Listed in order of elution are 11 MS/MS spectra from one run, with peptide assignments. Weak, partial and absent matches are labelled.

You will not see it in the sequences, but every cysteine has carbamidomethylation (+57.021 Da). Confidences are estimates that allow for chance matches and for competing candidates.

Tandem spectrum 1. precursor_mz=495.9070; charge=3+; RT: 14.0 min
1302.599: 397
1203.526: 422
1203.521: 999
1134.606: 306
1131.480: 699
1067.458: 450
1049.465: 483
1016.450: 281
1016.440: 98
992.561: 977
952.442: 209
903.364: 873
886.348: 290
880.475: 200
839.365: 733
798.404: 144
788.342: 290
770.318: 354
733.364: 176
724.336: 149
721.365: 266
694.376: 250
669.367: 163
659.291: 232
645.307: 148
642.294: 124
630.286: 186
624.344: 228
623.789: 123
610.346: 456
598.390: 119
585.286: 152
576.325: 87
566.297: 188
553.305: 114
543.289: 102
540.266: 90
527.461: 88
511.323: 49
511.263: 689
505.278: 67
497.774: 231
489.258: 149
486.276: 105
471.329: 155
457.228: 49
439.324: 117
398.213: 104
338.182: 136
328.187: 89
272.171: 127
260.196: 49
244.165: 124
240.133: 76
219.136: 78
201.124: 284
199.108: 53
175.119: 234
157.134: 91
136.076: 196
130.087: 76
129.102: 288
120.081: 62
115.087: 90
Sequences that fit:
1) AAIVDIDENM[+15.9949]NHK (confidence 99%)
Error: +4.2 ppm
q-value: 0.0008
Species: Chlamydomonas reinhardtii
Observed mass: 1484.699 Da
Interpreted peaks: 115.087 = a2, 129.102 = y1-18, 130.087 = y1-17, 328.187 = int IVD, 398.213 = y3, 659.291 = y5, 724.336 = y6-64, 770.318 = y6-18, 788.342 = y6, 839.365 = y7-64, 886.348 = y7-17, 903.364 = y7, 1016.450 = y8, 1131.480 = y9

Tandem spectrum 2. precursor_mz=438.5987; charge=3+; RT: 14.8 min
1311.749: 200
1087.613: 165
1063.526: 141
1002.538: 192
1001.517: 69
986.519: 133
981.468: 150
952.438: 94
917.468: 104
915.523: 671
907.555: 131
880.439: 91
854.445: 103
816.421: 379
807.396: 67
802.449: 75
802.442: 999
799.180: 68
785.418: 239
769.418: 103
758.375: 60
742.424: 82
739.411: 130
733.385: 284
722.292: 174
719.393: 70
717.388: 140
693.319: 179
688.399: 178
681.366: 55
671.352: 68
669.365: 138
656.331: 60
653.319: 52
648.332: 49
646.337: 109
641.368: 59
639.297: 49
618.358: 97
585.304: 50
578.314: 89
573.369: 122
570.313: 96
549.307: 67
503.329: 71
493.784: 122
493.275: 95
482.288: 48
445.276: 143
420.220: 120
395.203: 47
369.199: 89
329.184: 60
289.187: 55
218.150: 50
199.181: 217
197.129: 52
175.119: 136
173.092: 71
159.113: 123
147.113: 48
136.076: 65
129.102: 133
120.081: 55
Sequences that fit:
1) LLTAINDKVQAK (confidence 99%)
Error: +2.1 ppm
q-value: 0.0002
Species: Chlamydomonas reinhardtii
Observed mass: 1312.774 Da
Interpreted peaks: 129.102 = y1-18, 147.113 = y1, 199.181 = a2, 218.150 = y2, 329.184 = y3-17, 445.276 = y4, 493.784 = y9^2, 573.369 = y5, 688.399 = y6, 785.418 = y7-17, 802.442 = y7, 915.523 = y8, 1087.613 = y10

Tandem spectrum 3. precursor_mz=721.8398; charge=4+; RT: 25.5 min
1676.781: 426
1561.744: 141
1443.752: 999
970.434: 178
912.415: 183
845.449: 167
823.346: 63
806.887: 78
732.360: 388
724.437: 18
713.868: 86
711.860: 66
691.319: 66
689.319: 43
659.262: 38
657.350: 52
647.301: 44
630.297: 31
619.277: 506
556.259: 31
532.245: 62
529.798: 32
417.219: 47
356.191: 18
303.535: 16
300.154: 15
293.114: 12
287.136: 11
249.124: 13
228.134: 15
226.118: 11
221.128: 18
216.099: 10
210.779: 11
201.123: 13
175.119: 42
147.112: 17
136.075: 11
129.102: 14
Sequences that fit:
1) VAM[+15.9949]THPLAVTHCNIDM[+15.9949]ESLISDQNR (confidence 90%)
Error: -0.4 ppm
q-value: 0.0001
Species: Chlamydomonas reinhardtii
Observed mass: 2883.330 Da
Interpreted peaks: 175.119 = y1, 201.123 = int VT, 228.134 = int NI, 417.219 = y3, 532.245 = y4, 556.259 = b5, 619.277 = y5, 732.360 = y6, 845.449 = y7, 912.415 = b16^2, 1561.744 = b14, 1676.781 = b15

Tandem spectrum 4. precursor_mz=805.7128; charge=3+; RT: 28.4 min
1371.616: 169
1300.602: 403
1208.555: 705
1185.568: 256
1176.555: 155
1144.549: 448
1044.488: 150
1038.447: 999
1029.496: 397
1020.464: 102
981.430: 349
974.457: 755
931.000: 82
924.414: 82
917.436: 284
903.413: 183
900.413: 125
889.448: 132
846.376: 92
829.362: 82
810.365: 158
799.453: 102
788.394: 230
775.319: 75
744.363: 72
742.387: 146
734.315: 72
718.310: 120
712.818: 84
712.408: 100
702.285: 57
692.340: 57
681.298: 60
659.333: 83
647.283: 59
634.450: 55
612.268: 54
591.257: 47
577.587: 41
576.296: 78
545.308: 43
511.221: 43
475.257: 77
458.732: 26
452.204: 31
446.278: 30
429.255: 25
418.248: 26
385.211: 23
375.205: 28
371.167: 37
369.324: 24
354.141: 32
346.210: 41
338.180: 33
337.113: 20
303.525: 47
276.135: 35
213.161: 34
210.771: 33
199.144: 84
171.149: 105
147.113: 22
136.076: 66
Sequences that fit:
1) VVAGFAENQQYGLGGNSM[+15.9949]TEAQK (confidence 99%)
Error: -0.3 ppm
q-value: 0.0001
Species: Chlamydomonas reinhardtii
Observed mass: 2414.117 Da
Interpreted peaks: 136.076 = immonium Y, 147.113 = y1, 171.149 = a2, 199.144 = b2, 276.135 = int AGF, 346.210 = y3, 371.167 = int NQQ, 375.205 = int VAGF, 475.257 = y4, 511.221 = y10-17^2, 545.308 = b6, 576.296 = y5, 659.333 = y6-64, 788.394 = b8, 810.365 = y7, 917.436 = y9-64, 924.414 = y8, 974.457 = y10-64, 981.430 = y9, 1038.447 = y10, 1208.555 = y12, 1371.616 = y13

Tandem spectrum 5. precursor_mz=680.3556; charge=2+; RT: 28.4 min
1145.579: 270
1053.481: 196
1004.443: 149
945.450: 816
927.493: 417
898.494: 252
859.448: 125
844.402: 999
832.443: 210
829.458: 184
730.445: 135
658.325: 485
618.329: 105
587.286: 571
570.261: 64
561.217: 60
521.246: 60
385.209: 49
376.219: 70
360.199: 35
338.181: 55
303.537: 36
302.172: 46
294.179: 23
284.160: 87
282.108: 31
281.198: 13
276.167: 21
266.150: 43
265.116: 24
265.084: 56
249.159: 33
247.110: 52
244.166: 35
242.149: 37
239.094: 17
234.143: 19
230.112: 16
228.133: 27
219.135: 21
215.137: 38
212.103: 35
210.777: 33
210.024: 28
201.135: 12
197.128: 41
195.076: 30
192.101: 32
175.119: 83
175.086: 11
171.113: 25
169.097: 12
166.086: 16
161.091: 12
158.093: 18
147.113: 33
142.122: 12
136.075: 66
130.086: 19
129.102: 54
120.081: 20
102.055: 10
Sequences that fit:
1) ITSLTWAPNNSR (confidence 99%)
Error: +1.8 ppm
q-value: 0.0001
Species: Chlamydomonas reinhardtii
Observed mass: 1358.697 Da
Interpreted peaks: 158.093 = y1-17, 169.097 = int AP, 175.119 = y1, 197.128 = b2-18, 212.103 = int PN, 215.137 = b2, 284.160 = b3-18, 302.172 = b3, 570.261 = y5-17, 587.286 = y5, 658.325 = y6, 844.402 = y7, 945.450 = y8, 1145.579 = y10

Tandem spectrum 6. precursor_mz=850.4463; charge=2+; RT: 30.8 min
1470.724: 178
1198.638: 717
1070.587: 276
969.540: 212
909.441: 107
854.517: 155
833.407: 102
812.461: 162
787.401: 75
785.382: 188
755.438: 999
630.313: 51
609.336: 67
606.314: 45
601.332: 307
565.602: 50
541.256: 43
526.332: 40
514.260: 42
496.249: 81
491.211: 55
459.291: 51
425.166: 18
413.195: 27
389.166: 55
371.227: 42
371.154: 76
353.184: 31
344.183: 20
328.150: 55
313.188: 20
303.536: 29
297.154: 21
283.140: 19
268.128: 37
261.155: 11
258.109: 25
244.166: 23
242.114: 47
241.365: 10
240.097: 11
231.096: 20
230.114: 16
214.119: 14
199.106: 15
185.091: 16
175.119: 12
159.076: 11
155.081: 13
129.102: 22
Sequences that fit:
1) SATELGATDVPGAAAQLK (confidence 90%)
Error: -0.5 ppm
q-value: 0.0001
Species: Chlamydomonas reinhardtii
Observed mass: 1698.878 Da
Interpreted peaks: 129.102 = y1-18, 155.081 = int PG, 159.076 = b2, 214.119 = int AAA, 230.114 = int GAT, 231.096 = int TE, 242.114 = b3-18, 297.154 = int PGAA, 313.188 = int AQL, 344.183 = int TEL, 371.154 = b4-18, 371.227 = y3-17, 389.166 = b4, 459.291 = y4, 496.249 = int PGAAAQ, 541.256 = b6-18, 630.313 = b7, 755.438 = y8, 854.517 = y9, 969.540 = y10, 1070.587 = y11, 1198.638 = y13

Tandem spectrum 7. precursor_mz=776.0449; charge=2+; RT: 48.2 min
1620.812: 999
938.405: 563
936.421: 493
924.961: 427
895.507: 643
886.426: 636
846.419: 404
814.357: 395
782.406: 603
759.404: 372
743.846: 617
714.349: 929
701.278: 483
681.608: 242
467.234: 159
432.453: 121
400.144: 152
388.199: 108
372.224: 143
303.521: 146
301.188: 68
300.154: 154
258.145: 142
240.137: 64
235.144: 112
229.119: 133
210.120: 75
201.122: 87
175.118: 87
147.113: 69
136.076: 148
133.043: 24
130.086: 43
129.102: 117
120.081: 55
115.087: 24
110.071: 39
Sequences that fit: no peptide assigned
Observed mass: 1550.075 Da

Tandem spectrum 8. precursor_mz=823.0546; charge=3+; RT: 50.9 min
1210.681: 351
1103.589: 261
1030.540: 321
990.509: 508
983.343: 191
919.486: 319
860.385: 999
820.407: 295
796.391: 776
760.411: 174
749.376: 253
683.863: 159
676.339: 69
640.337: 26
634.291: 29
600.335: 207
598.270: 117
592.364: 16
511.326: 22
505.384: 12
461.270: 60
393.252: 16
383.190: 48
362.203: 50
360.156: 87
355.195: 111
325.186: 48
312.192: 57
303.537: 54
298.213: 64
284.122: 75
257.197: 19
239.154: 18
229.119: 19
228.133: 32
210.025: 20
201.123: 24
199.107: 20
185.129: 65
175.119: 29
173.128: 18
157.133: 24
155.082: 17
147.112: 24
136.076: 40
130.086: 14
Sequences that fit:
1) ACEQTDYNPGEVIAVANSSVTNK (confidence 90%)
Error: +3.5 ppm
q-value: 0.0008
Species: Chlamydomonas reinhardtii
Observed mass: 2466.142 Da
Interpreted peaks: 130.086 = y1-17, 136.076 = immonium Y, 147.112 = y1, 284.122 = int PGE, 362.203 = y3, 383.190 = int PGEV, 461.270 = y4, 749.376 = y7, 820.407 = y8, 919.486 = y9, 990.509 = y10, 1103.589 = y11

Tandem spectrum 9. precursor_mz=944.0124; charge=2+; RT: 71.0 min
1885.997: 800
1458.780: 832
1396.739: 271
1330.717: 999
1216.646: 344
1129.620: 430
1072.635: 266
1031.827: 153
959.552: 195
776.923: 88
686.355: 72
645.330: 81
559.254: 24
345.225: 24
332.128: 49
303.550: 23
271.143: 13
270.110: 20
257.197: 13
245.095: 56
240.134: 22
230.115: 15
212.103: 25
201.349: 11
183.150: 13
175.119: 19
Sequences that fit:
1) ASAAQKEEIAALVTELSR (confidence 90%)
Error: -0.3 ppm
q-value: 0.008
Species: Chlamydomonas reinhardtii
Observed mass: 1886.010 Da
Interpreted peaks: 175.119 = y1, 212.103 = b3-18, 230.115 = b3, 686.355 = b7, 959.552 = y9, 1072.635 = y10, 1330.717 = y12

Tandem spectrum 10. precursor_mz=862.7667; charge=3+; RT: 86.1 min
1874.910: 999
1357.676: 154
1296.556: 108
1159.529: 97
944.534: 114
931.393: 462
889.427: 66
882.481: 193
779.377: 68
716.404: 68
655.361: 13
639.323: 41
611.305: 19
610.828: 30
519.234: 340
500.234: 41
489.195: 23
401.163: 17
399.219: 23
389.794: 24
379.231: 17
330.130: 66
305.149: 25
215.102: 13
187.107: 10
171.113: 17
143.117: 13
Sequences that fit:
1) AVVDDVLPPAILSHIDPEADPSCR (confidence 90%)
Error: -0.5 ppm
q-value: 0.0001
Species: Chlamydomonas reinhardtii
Observed mass: 2585.278 Da
Interpreted peaks: 143.117 = a2, 171.113 = b2, 187.107 = int VD-28, 215.102 = int VD, 330.130 = int VDD, 379.231 = int LPPA, 500.234 = b5, 519.234 = y4, 889.427 = y16^2, 931.393 = y8, 1296.556 = y11, 1874.910 = y17

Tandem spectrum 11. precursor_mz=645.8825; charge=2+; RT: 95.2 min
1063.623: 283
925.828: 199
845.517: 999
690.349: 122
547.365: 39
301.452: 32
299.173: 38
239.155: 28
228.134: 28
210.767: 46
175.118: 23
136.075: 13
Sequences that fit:
1) INAFPSIFLLR (confidence 90%)
Error: +0.7 ppm
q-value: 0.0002
Species: Chlamydomonas reinhardtii
Observed mass: 1289.750 Da
Interpreted peaks: 175.118 = y1, 228.134 = b2, 299.173 = b3, 845.517 = y7, 1063.623 = y9

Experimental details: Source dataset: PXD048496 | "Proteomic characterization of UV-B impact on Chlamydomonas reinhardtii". The analysed material came from Chlamydomonas reinhardtii. Recorded for this sample: material: cells, membrane-enriched pellet; treatment: control (UV-B blocked); time: 16 h; medium: High Salt Medium. Proteins were proteolysed with trypsin. Mass spectrometer used: Q Exactive HF.